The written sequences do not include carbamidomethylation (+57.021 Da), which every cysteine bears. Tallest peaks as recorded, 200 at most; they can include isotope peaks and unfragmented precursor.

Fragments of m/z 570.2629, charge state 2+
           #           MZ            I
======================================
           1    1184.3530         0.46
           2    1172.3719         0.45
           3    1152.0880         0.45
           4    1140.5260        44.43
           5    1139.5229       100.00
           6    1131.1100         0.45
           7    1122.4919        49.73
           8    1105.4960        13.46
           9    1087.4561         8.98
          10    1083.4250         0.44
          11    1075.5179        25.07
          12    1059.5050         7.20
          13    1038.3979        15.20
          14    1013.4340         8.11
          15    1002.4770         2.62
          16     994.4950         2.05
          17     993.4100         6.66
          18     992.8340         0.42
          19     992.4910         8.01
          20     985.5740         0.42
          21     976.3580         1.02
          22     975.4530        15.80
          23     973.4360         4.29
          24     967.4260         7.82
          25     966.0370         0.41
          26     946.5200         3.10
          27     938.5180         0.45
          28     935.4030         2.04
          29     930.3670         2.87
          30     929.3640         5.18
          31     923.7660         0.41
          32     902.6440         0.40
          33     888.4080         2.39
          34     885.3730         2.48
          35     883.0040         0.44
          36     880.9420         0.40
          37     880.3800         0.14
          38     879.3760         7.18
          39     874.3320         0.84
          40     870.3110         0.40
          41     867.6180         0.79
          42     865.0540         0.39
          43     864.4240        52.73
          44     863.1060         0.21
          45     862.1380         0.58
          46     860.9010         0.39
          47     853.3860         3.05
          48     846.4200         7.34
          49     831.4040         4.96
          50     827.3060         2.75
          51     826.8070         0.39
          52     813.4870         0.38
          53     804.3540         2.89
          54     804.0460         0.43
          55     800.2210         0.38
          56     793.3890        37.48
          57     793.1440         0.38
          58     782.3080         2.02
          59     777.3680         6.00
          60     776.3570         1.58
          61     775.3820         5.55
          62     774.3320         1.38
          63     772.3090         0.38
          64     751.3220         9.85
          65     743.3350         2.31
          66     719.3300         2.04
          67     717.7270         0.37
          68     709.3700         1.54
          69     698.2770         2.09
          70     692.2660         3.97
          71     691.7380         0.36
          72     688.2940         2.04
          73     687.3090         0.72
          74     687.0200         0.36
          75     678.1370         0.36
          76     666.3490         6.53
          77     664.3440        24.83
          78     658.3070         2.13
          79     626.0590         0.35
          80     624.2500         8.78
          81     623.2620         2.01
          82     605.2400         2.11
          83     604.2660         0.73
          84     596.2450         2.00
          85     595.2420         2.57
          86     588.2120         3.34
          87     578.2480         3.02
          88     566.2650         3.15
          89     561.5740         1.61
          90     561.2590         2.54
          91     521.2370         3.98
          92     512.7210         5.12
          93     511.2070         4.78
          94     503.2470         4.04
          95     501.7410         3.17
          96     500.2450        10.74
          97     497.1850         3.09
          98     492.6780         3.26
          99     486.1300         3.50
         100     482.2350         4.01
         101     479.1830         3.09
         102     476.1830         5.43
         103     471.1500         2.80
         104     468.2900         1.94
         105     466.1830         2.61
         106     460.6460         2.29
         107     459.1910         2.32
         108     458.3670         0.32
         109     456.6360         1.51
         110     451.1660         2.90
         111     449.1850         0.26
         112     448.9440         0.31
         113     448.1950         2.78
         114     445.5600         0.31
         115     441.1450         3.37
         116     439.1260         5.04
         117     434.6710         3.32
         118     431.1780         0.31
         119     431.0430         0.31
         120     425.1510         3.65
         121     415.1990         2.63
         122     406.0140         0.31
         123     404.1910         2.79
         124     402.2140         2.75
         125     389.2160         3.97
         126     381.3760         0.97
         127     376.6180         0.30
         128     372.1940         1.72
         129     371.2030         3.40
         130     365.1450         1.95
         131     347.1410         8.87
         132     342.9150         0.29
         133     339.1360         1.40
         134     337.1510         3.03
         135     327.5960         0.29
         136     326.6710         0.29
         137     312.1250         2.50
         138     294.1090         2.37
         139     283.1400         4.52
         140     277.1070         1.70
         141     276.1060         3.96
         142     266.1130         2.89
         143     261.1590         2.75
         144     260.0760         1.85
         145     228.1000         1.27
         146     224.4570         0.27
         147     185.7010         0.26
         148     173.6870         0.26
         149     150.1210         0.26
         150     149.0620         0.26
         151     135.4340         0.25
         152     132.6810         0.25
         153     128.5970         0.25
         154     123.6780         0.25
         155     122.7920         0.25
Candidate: M[Oxidation]QAEFQQNK
P(correct): 99%
Runners-up: -
Modified residues: oxidation on M1; Calculated mass: 1138.5077 Da; Precursor error: +3.1 ppm; Share of listed intensity explained: 51%; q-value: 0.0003; Protein: V-type proton ATPase subunit G (AM587_10006518, W2G8G5); Position in protein: 81-89; Organism: Phytophthora nicotianae; Residues the ladder does not order: none
Identified fragments: 261.1590 = y2 +NK, 389.2160 = y3 +Q, 664.3440 = y5 +FQ, 793.3890 = y6 +E, 864.4240 = y7 +A, 992.4910 = y8 +Q, 276.1060 = b2 +M[Oxidation]Q, 347.1410 = b3 +A, 476.1830 = b4 +E, 623.2620 = b5 +F, 751.3220 = b6 +Q, 879.3760 = b7 +Q, 993.4100 = b8 +N, 372.1940 = y3-NH3, 500.2450 = y4-NH3, 775.3820 = y6-H2O, 776.3570 = y6-NH3, 846.4200 = y7-H2O, 975.4530 = y8-NH3, 283.1400 = b3-CH4SO, 605.2400 = b5-H2O, 561.2590 = precursor-H2O^2, 1139.5229 = precursor, 277.1070 = b2 iso1, 880.3800 = b7 iso1, 1140.5260 = precursor iso1

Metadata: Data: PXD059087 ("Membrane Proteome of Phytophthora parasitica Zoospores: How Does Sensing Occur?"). The sample was obtained from Phytophthora nicotianae. Sample details: material: zoospore flagella membrane fraction; time: zoospore stage; medium: V8 liquid medium, then 2% water agar for 7 days, zoospores released in water; extract: membrane-enriched (Mem-PER), SDS-PAGE gel band in-gel tryptic digest. The peptides result from digestion with trypsin. Measured on timsTOF Pro.